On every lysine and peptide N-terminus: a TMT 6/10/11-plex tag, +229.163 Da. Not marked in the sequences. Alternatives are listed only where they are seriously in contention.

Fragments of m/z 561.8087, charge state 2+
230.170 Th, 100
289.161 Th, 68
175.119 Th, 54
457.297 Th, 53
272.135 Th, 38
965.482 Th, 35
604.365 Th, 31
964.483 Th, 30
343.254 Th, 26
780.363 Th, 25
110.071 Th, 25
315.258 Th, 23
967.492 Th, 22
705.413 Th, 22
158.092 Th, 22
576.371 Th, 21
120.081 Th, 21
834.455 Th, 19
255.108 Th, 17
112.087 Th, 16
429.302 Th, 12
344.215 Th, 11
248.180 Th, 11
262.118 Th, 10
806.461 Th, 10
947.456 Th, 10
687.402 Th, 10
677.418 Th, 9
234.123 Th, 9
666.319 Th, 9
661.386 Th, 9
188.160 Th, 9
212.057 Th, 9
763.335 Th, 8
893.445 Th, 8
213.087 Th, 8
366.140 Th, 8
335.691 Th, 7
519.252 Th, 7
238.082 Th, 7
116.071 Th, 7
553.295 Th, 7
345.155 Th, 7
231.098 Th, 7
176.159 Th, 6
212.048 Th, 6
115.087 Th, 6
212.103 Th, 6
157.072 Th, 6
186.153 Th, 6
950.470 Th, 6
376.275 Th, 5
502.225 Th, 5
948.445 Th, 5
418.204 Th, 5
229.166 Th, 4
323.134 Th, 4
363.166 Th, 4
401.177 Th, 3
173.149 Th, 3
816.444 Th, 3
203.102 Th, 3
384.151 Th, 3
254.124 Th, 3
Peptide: INFTENR
Confidence in the match: 99%
Modified residues: only the fixed ones
Molecular formula: C46[13C]4H80N13[15N]O15
Monoisotopic mass: 1121.6032 Da
Mass error: -0.3 ppm
Explained intensity: 70%
Bonds covered: 6 of 6
Neutral mass: 1121.603 Da
Residues whose order the peaks leave open: none
Fragment assignments:
- y1, 175.119
- y2, 289.161
- y3, 418.204
- y4, 519.252
- y5, 666.319
- y6, 780.363
- b1, 343.254
- b2, 457.297
- b3, 604.365
- b4, 705.413
- b5, 834.455
- y1-NH3, 158.092
- y2-NH3, 272.135
- y3-NH3, 401.177
- y4-NH3, 502.225
- y6-NH3, 763.335
- b4-H2O, 687.402
- b5-H2O, 816.444
- a1, 315.258
- a2, 429.302
- a3, 576.371
- a4, 677.418
- a5, 806.461
- parent-NH3++, 553.295
- int TE-CO, 203.102
- int TE-H2O, 213.087
- int TE, 231.098
- int NF-CO, 234.123
- int NF, 262.118
- int NFT-H2O, 345.155
- int NFT, 363.166
- R-NH3 immonium, 112.087
- F immonium, 120.081
- tag ion, 230.170

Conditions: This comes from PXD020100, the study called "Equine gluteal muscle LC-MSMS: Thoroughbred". The sample is from Equus caballus. Peptides were generated by digestion with trypsin. Instrument = Q Exactive HF.